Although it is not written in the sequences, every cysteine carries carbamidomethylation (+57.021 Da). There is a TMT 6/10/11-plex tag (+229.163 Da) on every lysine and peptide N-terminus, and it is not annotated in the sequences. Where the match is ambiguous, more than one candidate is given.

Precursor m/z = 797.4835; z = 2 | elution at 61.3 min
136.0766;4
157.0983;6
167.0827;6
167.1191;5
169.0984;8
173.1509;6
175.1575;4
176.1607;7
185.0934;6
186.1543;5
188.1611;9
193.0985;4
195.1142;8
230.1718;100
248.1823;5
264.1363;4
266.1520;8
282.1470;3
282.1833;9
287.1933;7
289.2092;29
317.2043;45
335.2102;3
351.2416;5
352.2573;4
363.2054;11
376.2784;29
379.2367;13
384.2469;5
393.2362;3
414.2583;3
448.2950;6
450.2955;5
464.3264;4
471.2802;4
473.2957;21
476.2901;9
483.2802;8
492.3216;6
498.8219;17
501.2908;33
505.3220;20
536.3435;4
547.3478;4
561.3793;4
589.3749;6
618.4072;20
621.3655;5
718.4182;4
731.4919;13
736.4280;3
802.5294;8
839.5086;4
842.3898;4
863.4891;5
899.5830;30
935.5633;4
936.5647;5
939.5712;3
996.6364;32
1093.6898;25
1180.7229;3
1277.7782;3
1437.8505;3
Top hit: SPSPPPALLEK (prob. 99%)
Chemical formula: C68[13C]8H126N14[15N]2O20; Calculated monoisotopic mass: 1592.9543 Da; Matched intensity: 82%; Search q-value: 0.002; From protein: Beta-Ala-His dipeptidase (CNDP1, Q96KN2); Residues: 27-37; Organism: Homo sapiens; Observed mass: 1592.952 Da; Cleavage: one end was not made by the enzyme; Order not fixed by the main ion series: none
Labelled peaks: 157.0983: internal PS-CO; 167.0827: internal PS-H2O; 167.1191: internal PP-CO; 169.0984: internal PA; 185.0934: internal PS; 195.1142: internal PP; 230.1718: whole tag; 264.1363: internal PSP-H2O; 266.1520: internal PPA; 282.1470: internal PSP; 282.1833: internal PAL; 289.2092: a1; 317.2043: b1; 363.2054: internal PPPA; 376.2784: y1; 379.2367: internal PPAL; 414.2583: b2; 450.2955: y6²⁺; 473.2957: a3; 476.2901: internal PPPAL; 483.2802: b3-H2O; 492.3216: internal PPALL; 498.8219: y7²⁺; 501.2908: b3; 505.3220: y2; 547.3478: y8²⁺; 589.3749: internal PPPALL; 618.4072: y3; 621.3655: internal PPALLE; 731.4919: y4; 802.5294: y5; 863.4891: b7; 899.5830: y6; 996.6364: y7; 1093.6898: y8; 1180.7229: y9; 1277.7782: y10

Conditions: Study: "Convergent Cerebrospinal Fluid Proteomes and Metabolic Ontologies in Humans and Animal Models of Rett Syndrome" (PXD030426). The study's record names Homo sapiens and Rattus norvegicus. The study compares proteomes of wild type and Mecp2 knockout rat cortex, hippocampus and cerebrospinal fluid at postnatal day 25, cerebrospinal fluid of Rett syndrome patients before and after recombinant IGF-1 treatment, and LUHMES neurons carrying Mecp2 knockout or disease-associated point mutations. Tissue and cell samples were TMT-labelled; cerebrospinal fluid was measured label-free. Only two TMT pooled runs are deposited here. Tissue lysed in 8 M urea Tris buffer with protease and phosphatase inhibitors, trypsin digested overnight, TMT labelled and pooled; analysed on Orbitrap Fusion Lumos. Digestion protease: trypsin. Fragmentation: HCD; instrument: Orbitrap Fusion Lumos.